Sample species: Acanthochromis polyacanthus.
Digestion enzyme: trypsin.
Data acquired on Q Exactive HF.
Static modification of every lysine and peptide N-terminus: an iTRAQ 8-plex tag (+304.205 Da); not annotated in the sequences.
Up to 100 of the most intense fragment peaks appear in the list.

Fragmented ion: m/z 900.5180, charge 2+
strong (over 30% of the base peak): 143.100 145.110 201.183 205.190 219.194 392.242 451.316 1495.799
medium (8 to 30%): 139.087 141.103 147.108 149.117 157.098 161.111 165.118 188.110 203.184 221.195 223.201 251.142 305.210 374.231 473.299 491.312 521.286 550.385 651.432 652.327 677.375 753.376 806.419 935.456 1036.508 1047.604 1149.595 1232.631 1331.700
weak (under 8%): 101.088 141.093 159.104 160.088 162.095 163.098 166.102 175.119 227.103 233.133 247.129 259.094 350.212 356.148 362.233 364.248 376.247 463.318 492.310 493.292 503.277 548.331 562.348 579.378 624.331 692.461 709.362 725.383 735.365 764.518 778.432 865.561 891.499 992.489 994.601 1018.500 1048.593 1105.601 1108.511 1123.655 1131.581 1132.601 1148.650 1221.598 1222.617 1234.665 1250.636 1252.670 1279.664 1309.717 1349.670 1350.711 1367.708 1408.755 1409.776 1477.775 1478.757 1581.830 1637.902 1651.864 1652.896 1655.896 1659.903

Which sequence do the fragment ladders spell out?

A precursor at m/z 900.5180 with charge 2+ means a neutral mass of 1799.021 Da.

y series, read from the C-terminus, beginning at water plus a proton (19.018):
y1 451.316: +432.298 = K(+304.21)
y2 550.385: +99.069 = V
y3 651.432: +101.047 = T
y4 764.518: +113.086 = L/I
y5 865.561: +101.043 = T
y6 994.601: +129.040 = E
y7 1123.655: +129.054 = E
y? 1309.717: +186.062 = a gap consistent with W, or A + D, or E + G
Step from the final y ion to the whole peptide (MH+): 490.31 = a gap consistent with S + V, after taking off the terminal +304.21

Beginning at a proton (1.007), read the b ions from the N-terminus:
b1 392.242: +391.235 = S with the terminal +304.21
b2 491.312: +99.070 = V
b3 548.331: +57.019 = G
b4 677.375: +129.044 = E
b5 806.419: +129.044 = E
b6 935.456: +129.037 = E
b7 1036.508: +101.052 = T
b8 1149.595: +113.087 = L/I
b9 1250.636: +101.041 = T
From the final b ion to the whole peptide (MH+ minus water): 531.38 = a gap consistent with K(+304.21) + V

The peptide matched here is SVGEEETLTVK; its mass is calculated as 1799.014 Da. Note that the steps do not separate L from I.

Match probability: 90%
Peak assignments:
451.316	y1 +K
550.385	y2 +V
651.432	y3 +T
764.518	y4 +L
865.561	y5 +T
994.601	y6 +E
1123.655	y7 +E
1252.670	y8 +E
1309.717	y9 +G
392.242	b1 +S
491.312	b2 +V
548.331	b3 +G
677.375	b4 +E
806.419	b5 +E
935.456	b6 +E
1036.508	b7 +T
1149.595	b8 +L
1250.636	b9 +T
1234.665	y8-H2O
473.299	b2-H2O
1018.500	b7-H2O
1131.581	b8-H2O
1232.631	b9-H2O
1331.700	b10-H2O
364.248	a1
463.318	a2
891.499	parent-H2O++
305.210	intact tag
Looks chimeric with: SEMTPEELQK/2 at m/z 900.49, with b2 521.286, y2 579.378, b3 652.327, y3 692.461, b4 753.376, b7 1108.511, y7 1148.650, b8 1221.598